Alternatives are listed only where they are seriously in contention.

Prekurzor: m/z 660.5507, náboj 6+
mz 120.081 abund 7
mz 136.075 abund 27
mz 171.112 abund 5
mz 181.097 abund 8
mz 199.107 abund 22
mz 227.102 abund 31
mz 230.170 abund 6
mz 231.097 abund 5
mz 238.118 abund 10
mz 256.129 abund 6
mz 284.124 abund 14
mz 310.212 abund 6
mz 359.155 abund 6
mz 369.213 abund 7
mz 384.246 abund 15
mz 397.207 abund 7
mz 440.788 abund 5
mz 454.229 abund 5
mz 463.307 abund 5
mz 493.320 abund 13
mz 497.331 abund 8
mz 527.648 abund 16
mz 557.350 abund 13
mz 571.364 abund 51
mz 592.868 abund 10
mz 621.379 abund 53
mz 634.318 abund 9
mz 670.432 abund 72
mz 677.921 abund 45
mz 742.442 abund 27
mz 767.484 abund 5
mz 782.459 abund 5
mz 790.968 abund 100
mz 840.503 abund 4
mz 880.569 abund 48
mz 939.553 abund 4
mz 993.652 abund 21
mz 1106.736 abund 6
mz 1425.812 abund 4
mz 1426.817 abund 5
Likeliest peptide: (tmt)-LLDVPILLTEQYPEGLGPTVPELGAQGIRPVSK(tmt)
Conf.: confident
Mods: a TMT 6/10/11-plex tag on the N-terminus and a TMT 6/10/11-plex tag on K33 | Molecular formula: C176[13C]8H303N41[15N]2O52 | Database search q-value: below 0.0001 | Taxon: Mus musculus
Explained peaks:
mz,ion
463.307,y2
310.212,y6³⁺
493.320,y7²⁺
557.350,y8²⁺
592.868,y9²⁺
621.379,y10²⁺
677.921,y11²⁺
742.442,y12²⁺
790.968,y13²⁺
527.648,y13³⁺
840.503,y14²⁺
939.553,y16²⁺
571.364,b3
670.432,b4
767.484,b5
880.569,b6
993.652,b7
1106.736,b8
782.459,y13-NH3²⁺
171.112,GL internal
181.097,PT-H2O internal
199.107,PT internal
227.102,PE internal
231.097,TE internal
238.118,GPT-H2O internal
256.129,GPT internal
284.124,PEG internal
359.155,TEQ internal
369.213,LGPT internal
397.207,PEGL internal
454.229,PEGLG internal
136.075,imm. Y
230.170,tag ion

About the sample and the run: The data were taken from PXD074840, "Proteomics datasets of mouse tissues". Organism: Mus musculus. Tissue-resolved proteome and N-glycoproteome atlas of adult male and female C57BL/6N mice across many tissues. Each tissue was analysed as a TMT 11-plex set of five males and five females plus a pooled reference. Recorded for this sample: strain: C57BL/6N; sex: male and female mixed in TMT set. The digesting enzyme was trypsin. Which instrument and fragmentation? Orbitrap Exploris 240 and HCD.